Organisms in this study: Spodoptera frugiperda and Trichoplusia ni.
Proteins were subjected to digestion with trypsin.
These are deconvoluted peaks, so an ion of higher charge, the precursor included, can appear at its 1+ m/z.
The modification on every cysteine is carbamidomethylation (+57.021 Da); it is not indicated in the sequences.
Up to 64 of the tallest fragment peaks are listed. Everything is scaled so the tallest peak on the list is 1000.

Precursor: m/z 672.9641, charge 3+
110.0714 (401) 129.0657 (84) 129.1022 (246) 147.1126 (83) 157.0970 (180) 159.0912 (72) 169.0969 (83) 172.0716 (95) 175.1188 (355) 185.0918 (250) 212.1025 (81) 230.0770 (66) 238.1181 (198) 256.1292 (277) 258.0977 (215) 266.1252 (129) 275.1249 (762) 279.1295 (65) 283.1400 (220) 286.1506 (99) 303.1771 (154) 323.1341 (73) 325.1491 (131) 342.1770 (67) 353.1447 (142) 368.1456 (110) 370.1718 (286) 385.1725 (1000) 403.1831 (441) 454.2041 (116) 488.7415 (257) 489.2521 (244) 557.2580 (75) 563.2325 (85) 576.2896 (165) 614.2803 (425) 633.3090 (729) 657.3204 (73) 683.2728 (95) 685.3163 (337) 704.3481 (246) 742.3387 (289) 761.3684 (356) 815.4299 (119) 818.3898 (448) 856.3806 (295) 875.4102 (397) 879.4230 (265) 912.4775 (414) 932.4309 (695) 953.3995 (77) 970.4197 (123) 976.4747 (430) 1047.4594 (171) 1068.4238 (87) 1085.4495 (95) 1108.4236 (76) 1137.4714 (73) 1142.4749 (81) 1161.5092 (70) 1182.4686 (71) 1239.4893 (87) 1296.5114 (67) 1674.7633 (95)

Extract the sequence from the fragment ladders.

The 3+ precursor at m/z 672.9641 corresponds to a neutral mass of 2015.870 Da.

For the y series, read from the C-terminus and start from water plus a proton (19.018):
y1 175.1188: +156.1010 = R
y2 303.1771: +128.0583 = Q
y3 489.2521: +186.0750 = W
y4 576.2896: +87.0375 = S
y5 633.3090: +57.0194 = G
y6 704.3481: +71.0391 = A
y7 761.3684: +57.0203 = G
y8 818.3898: +57.0214 = G
y9 875.4102: +57.0204 = G
y10 932.4309: +57.0207 = G
y11 1047.4594: +115.0285 = a mass that would fit D
y12 1161.5092: +114.0498 = N
Difference between MH+ and the last y ion: 855.37 = residues left unassigned

From the N-terminus, the b series, with one proton (1.007) as its origin:
b2 275.1249: +274.1176 = a mass that would fit H + H
b3 403.1831: +128.0582 = Q
b5 557.2580: +154.0749 = a gap (could be G + P, in either order)
b6 614.2803: +57.0223 = G
b7 685.3163: +71.0360 = A
b8 742.3387: +57.0224 = G
b9 856.3806: +114.0419 = N
b10 970.4197: +114.0391 = N
b11 1085.4495: +115.0298 = a mass that would fit D
b12 1142.4749: +57.0254 = G

Together the steps give <274.1176>Q<154.0749>GAGNN<115.0298>GGGGAGSWQR, with each open stretch written as its mass.

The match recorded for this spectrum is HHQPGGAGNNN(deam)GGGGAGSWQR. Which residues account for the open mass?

274.1176 = HH (calculated 274.118)
154.0749 = PG (calculated 154.074)
115.0298 = N(deam) (calculated 115.027)
Peptide mass: 2015.869 Da (calculated).

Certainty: 99%
Ions assigned:
imm(H) 110.0714
internal GA 129.0657
imm(W) 159.0912
internal GN 172.0716
y1 175.1188
internal PGG 212.1025
internal NN(deam) 230.0770
internal HQ 266.1252
b2 275.1249
b5^2+ 279.1295
internal QPG 283.1400
y2-NH3 286.1506
y2 303.1771
b3-H2O 385.1725
b3 403.1831
internal PGGAGN 454.2041
y3 489.2521
b5 557.2580
y4 576.2896
b6 614.2803
y5 633.3090
a7 657.3204
b7 685.3163
y6 704.3481
b8 742.3387
y7 761.3684
y8 818.3898
b9 856.3806
y9 875.4102
y10 932.4309
b10-NH3 953.3995
b10 970.4197
y11 1047.4594
b11-NH3 1068.4238
b11 1085.4495
b12 1142.4749
y12 1161.5092
b13-NH3 1182.4686
b14-NH3 1239.4893
b15-NH3 1296.5114